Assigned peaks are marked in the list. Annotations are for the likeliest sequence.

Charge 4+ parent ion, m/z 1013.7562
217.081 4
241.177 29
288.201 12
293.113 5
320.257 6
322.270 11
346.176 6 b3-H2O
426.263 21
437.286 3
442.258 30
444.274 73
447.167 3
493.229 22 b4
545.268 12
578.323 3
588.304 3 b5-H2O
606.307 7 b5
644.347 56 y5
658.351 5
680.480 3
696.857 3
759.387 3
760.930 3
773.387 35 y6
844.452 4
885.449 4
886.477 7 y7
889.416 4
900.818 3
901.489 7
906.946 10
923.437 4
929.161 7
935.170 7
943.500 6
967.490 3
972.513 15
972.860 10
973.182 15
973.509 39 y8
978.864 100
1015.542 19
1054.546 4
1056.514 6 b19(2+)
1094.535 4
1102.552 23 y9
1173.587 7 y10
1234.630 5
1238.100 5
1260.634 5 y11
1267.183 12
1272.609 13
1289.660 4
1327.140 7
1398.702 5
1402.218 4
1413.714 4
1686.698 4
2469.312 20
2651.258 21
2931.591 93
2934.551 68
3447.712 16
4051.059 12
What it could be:
1. LSYEIPTEEGGDRYPLPGHLASAGPLASAESLEPVSWR (fairly confident)
Chemical formula: C181H275N47O59 | Backbone bonds with an ion: 10 of 37 | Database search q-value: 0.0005 | Species: Homo sapiens | Precursor neutral mass: 4050.996 Da | Stretches of unproven order: L1-E4, P6-H19, L20-A27, P34-R38

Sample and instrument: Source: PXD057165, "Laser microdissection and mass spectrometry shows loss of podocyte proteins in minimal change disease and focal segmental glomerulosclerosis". The sample originates from Homo sapiens. Sample conditions: material: kidney glomeruli (laser-microdissected, FFPE biopsy); clinical group: control (time zero kidney transplant). Cleaved with trypsin. Measured on Q Exactive.